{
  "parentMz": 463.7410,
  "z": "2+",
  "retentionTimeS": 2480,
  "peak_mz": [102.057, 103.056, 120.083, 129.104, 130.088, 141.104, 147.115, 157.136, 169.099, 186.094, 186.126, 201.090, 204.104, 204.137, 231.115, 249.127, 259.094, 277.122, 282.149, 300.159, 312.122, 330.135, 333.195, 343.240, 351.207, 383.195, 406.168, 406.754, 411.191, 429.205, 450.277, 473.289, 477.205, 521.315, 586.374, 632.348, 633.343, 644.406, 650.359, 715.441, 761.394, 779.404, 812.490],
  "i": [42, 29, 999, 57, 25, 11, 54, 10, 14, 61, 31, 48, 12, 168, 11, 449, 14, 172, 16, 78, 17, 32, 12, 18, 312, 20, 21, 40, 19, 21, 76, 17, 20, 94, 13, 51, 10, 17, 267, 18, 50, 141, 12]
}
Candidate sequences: {"FEEAVFGK": "99%"}
PTMs: none
Chemical formula: C44H63N9O13
Monoisotopic mass: 925.4545 Da
Precursor error: +13.9 ppm
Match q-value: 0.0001
Interpreted peaks: [(120.083, "immonium F"), (249.127, "a2"), (351.207, "y3"), (650.359, "y6"), (277.122, "b2"), (204.137, "y2"), (779.404, "y7"), (521.315, "y5"), (300.159, "int EAV"), (450.277, "y4"), (129.104, "y1-H2O"), (147.115, "y1"), (632.348, "y6-H2O"), (761.394, "y7-H2O"), (201.090, "int EA"), (102.057, "immonium E"), (330.135, "int EEA"), (186.126, "y2-H2O"), (130.088, "y1-NH3"), (406.168, "b3"), (429.205, "int EEAV"), (477.205, "b4"), (312.122, "int EEA-H2O"), (282.149, "int EAV-H2O"), (259.094, "int EE"), (333.195, "y3-H2O")]

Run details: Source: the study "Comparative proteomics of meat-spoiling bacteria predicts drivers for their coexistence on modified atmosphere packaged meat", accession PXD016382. Experimental condition: material: bacterial cells; medium: meat simulation medium; time: exponential growth phase. Proteins were cut into peptides with trypsin. Instrument: Q Exactive HF-X (fragmentation by HCD).